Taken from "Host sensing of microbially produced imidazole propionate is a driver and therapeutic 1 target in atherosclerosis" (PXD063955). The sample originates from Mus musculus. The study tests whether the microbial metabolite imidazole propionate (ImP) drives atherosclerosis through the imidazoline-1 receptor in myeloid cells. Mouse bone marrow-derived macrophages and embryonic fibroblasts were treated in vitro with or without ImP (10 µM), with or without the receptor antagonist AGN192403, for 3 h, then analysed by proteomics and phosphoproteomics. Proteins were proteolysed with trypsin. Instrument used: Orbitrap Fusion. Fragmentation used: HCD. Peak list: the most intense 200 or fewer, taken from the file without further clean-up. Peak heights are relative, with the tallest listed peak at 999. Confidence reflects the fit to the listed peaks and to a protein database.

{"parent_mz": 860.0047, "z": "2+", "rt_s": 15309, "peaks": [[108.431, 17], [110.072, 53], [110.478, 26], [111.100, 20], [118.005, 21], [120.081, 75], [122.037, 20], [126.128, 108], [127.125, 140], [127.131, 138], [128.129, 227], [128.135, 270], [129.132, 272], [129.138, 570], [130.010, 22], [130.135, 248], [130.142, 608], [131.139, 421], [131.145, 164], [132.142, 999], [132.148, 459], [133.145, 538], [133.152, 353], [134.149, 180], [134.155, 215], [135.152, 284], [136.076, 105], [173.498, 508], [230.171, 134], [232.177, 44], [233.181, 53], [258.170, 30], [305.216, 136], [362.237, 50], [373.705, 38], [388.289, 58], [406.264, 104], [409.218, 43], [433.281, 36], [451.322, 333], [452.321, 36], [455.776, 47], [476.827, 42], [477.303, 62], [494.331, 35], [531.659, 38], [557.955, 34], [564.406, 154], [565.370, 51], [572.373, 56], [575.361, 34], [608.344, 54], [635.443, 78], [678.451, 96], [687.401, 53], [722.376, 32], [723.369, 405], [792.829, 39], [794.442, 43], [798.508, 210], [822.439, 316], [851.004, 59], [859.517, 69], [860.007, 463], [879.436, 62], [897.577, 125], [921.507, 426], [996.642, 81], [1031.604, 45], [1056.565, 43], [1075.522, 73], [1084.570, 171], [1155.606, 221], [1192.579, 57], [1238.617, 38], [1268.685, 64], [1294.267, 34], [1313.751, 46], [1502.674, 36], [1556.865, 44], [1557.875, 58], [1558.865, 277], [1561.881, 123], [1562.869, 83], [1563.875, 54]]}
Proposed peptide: [TMTpro]-LFLTM[Oxidation]DNLK[TMTpro], probability 70%
Peaks accounted for: 120.08 imm F, 126.13 reporter ion, 127.13 reporter ion, 127.13 reporter ion, 128.13 reporter ion, 128.14 reporter ion, 129.13 reporter ion, 129.14 reporter ion, 130.14 reporter ion, 130.14 reporter ion, 131.14 reporter ion, 131.15 reporter ion, 132.14 reporter ion, 132.15 reporter ion, 133.15 reporter ion, 133.15 reporter ion, 134.15 reporter ion, 134.16 reporter ion, 135.15 reporter ion, 305.22 cleaved tag, 451.32 y1, 452.32 y1 isotope, 564.41 y2, 565.37 b2, 678.45 b3, 851.00 precursor-H2O^2+, 860.01 precursor^2+, 1155.61 b7, 1268.69 b8